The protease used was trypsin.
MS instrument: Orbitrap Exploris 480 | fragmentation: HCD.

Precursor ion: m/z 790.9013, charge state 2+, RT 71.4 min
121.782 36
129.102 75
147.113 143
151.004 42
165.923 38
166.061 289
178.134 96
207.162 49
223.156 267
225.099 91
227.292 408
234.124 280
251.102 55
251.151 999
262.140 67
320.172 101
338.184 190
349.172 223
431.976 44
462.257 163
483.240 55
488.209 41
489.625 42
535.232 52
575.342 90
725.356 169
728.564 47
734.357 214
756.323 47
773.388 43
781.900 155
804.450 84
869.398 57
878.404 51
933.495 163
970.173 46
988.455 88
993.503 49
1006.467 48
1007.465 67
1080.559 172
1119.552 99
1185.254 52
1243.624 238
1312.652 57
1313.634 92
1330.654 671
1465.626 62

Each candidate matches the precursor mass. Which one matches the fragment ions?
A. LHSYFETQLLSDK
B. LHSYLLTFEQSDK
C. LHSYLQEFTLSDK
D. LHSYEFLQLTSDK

The answer is A.

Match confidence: 99%
Peaks accounted for:
ion	m/z
y1	147.113
y2	262.140
y3	349.172
y4	462.257
y5	575.342
y7	804.450
y8	933.495
y9	1080.559
y10	1243.624
y11	1330.654
y12^2+	734.357
b2	251.151
b3	338.184
b7	878.404
b8	1006.467
b9	1119.552
y1-H2O	129.102
y11-H2O	1312.652
y11-NH3	1313.634
y12-H2O^2+	725.356
b3-H2O	320.172
b4-H2O	483.240
b8-H2O	988.455
a2	223.156
parent-H2O^2+	781.900
internal HS	225.099
internal SY	251.102
internal HSYF	535.232